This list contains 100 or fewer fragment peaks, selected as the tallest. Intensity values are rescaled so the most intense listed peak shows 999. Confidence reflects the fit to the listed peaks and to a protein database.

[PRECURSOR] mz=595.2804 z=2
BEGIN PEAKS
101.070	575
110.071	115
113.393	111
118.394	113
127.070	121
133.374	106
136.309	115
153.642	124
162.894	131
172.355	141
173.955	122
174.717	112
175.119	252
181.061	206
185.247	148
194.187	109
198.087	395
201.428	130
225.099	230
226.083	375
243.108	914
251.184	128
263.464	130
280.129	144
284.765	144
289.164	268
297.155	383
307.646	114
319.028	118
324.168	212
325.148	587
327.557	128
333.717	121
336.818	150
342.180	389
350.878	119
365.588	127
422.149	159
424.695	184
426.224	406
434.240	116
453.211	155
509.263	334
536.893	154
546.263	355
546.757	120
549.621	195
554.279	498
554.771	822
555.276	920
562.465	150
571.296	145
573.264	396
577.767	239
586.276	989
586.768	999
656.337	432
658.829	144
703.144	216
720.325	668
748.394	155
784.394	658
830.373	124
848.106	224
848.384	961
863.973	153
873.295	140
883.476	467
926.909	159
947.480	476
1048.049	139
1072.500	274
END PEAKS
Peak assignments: 175.119 (y1); 289.164 (y2); 426.224 (y3); 573.264 (y4); 720.325 (y5); 848.384 (y6); 424.695 (y6^2); 243.108 (b2); 342.180 (b3); 225.099 (b2-18); 226.083 (b2-17); 324.168 (b3-18); 325.148 (b3-17); 453.211 (b4-17); 101.070 (a1); 586.276 (precursor-18^2); 586.768 (precursor-17^2); 110.071 (immonium H)
Suggested sequence: QNVQFM(+15.99)HNR [high, 99%]
Mods: oxidation on M6 | Molecular formula: C49H76N18O15S | Theoretical neutral mass: 1188.5458 Da | Mass error: +0.4 ppm | Share of listed intensity explained: 42% | Backbone bonds with an ion: 7 of 8 | Protein match: Ubiquitin carboxyl-terminal hydrolase 9X (USP9X, Q93008) | Precursor neutral mass: 1188.546 Da | Residues the ladder does not order: Q1-N2

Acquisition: The sample was sourced from Homo sapiens. Digestion of the proteins employed trypsin. Fragmented using HCD.